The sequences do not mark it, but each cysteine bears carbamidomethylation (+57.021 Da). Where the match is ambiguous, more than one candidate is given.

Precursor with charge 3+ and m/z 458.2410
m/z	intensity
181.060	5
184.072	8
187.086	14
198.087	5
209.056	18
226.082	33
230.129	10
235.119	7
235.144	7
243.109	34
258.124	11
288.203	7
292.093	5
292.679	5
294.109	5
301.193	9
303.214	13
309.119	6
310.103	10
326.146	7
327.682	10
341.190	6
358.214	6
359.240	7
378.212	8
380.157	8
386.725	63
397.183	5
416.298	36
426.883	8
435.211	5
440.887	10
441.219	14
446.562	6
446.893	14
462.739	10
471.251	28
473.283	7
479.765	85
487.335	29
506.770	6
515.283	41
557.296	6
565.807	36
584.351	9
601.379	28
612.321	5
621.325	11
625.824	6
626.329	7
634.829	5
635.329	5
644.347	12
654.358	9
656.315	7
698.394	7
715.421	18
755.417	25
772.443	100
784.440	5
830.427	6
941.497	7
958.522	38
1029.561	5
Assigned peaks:
y2 +RK: 303.214
y3 +L: 416.298
y4 +A: 487.335
y5 +N: 601.379
y5²⁺: 301.193
y6 +N: 715.421
y6²⁺: 358.214
y7 +G: 772.443
y7²⁺: 386.725
y8 +W: 958.522
y8²⁺: 479.765
y9 +A: 1029.561
y9²⁺: 515.283
y10²⁺ +T: 565.807
b2 +NQ: 243.109
y5-NH3: 584.351
y5-NH3²⁺: 292.679
y6-NH3: 698.394
y7-NH3: 755.417
y7-NH3²⁺: 378.212
y8-NH3: 941.497
y8-NH3²⁺: 471.251
y9-NH3²⁺: 506.770
y10-NH3²⁺: 557.296
y11-NH3²⁺: 621.325
b2-NH3: 226.082
b3-H2O: 326.146
b4-H2O: 397.183
internal AW-CO: 230.129
internal AW: 258.124
Peptide: NQTAWGNNALRK
Confidence in the match: near certain, 99%
Mods: none | Chemical formula: C58H93N21O18 | Precursor error: +0.3 ppm | Intensity explained: 72% | Protein: sphingolipid C(9)-methyltransferase (CTHT_0071450, G0SFN1) | Position in protein: 294-305 | Species: Chaetomium thermophilum | Residues whose order the peaks leave open: N1-Q2, R11-K12

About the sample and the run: The sample comes from Thermochaetoides thermophila. Sample details: material: purified mitochondrial complex I. Enzyme used for proteolysis: trypsin. Spectra were recorded on Orbitrap Fusion Lumos using HCD fragmentation.